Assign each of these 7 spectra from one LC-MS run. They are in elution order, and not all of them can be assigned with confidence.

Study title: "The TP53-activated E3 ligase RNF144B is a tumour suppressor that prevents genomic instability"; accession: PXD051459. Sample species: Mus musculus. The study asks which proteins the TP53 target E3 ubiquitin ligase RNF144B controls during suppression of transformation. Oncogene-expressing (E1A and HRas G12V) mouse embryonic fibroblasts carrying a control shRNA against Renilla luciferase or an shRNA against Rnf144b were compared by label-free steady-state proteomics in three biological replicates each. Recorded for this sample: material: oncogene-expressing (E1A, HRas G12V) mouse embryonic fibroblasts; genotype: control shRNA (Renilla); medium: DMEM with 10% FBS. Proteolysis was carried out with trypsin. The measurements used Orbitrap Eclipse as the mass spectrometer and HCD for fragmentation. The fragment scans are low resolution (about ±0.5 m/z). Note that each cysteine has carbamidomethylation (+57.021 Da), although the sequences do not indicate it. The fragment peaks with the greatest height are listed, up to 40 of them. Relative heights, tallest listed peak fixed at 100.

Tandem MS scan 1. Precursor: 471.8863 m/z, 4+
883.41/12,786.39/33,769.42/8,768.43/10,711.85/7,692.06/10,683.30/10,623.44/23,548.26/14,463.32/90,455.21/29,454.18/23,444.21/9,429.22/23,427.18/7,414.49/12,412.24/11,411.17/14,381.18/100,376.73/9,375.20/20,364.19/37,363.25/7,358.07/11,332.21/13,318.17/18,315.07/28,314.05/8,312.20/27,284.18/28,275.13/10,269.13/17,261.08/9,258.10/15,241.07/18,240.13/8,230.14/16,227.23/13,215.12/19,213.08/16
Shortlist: no confident match
Observed mass: 1883.516 Da

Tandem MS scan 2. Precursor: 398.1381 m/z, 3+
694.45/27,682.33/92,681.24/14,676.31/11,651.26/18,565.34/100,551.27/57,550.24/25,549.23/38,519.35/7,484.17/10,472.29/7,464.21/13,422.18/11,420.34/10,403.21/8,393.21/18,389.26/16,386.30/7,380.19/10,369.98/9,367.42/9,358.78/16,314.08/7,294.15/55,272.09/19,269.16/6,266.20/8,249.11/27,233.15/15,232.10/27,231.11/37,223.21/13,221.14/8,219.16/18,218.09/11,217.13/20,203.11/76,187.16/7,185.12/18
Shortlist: none found
Observed mass: 1191.392 Da

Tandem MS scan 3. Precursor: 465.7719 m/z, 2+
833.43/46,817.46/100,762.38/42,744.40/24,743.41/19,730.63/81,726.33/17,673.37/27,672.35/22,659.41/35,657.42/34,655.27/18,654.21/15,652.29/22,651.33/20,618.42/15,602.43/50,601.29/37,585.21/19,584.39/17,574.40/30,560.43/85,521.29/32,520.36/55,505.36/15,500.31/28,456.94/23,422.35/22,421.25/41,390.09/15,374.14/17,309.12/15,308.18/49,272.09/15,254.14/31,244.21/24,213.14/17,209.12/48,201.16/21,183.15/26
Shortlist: {"ISAVSVAQR": "highly likely"}
Observed mass: 929.529 Da
Peak identities:
y8	817.46
y5	560.43
y7	730.63
y6	659.41
b3-18	254.14
b2-18	183.15
a3	244.21
p-18(2+)	456.94
b2	201.16
y3	374.14
b3	272.09

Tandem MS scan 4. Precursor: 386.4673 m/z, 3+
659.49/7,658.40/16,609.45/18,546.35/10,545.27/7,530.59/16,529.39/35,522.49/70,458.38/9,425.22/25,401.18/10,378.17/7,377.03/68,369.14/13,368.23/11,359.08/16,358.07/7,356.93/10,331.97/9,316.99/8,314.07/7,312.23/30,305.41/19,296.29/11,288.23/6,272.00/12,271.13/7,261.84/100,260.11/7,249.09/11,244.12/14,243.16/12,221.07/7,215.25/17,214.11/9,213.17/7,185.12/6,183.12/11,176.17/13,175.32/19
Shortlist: unknown
Observed mass: 1156.380 Da

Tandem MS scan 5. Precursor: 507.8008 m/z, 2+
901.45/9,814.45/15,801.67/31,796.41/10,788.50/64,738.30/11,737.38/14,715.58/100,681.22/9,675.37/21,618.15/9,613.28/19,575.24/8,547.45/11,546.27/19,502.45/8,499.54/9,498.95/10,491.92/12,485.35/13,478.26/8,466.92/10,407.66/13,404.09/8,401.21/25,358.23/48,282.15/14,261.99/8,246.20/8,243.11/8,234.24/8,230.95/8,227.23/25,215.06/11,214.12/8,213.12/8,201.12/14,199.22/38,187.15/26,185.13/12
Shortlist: {"LSVPASVVSR": "highly likely"}
Observed mass: 1013.587 Da
Peak identities:
y7	715.58
y7(2+)	358.23
y8	814.45
b2	201.12
b3-18	282.15
p-18(2+)	498.95
y9	901.45
y2	261.99

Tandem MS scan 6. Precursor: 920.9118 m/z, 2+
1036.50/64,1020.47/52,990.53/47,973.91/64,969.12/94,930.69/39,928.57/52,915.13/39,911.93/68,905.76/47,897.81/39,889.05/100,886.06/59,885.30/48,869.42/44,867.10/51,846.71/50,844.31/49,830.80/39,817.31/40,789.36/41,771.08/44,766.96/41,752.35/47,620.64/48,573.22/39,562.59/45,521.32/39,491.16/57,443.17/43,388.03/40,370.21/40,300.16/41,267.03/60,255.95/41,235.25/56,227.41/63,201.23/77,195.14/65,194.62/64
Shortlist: no reliable match
Observed mass: 1839.809 Da

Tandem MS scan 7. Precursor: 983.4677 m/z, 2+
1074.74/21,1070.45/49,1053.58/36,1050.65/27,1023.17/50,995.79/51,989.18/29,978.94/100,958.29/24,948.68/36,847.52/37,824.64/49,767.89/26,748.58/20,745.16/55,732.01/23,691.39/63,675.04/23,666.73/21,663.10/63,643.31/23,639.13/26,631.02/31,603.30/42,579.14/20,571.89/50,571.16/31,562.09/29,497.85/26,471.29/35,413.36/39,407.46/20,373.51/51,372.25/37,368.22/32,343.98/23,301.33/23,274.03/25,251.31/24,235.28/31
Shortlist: no peptide assigned
Observed mass: 1964.921 Da